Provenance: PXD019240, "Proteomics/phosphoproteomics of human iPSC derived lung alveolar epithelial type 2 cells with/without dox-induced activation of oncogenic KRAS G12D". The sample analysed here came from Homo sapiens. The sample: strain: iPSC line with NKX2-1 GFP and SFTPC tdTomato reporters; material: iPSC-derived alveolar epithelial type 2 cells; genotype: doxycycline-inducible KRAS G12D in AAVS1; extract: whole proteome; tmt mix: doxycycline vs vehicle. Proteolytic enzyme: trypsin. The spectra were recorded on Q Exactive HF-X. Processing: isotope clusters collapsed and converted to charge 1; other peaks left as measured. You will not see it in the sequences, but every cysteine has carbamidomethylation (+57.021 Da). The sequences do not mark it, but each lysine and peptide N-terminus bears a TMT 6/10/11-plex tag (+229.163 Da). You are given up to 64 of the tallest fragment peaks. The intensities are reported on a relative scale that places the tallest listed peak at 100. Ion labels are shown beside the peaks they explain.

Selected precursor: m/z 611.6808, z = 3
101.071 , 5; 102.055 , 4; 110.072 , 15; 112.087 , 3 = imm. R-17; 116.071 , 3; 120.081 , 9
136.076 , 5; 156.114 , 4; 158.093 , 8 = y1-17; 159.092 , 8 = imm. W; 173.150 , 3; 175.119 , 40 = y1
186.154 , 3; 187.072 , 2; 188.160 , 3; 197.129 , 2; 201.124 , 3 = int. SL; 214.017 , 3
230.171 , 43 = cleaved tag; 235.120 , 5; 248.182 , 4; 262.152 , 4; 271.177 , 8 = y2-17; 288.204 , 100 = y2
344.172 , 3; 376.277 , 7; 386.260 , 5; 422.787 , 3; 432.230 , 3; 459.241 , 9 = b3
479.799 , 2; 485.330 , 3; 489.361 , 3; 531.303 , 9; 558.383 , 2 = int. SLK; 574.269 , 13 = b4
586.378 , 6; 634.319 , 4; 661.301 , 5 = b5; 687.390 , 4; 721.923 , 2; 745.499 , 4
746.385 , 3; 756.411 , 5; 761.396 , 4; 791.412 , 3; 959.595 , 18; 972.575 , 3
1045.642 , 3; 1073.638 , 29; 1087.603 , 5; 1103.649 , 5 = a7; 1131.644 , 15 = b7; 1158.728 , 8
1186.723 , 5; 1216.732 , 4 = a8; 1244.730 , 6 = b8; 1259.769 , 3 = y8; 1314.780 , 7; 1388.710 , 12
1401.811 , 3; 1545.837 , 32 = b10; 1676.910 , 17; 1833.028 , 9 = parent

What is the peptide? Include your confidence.
GGDDSLKLWDIR
Assignment confidence: high
Alternatives: none

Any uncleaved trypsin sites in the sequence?
After K7; 1 in total.

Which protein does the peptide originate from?
WD repeat-containing protein 70 (WDR70, Q9NW82), residues 397 to 408.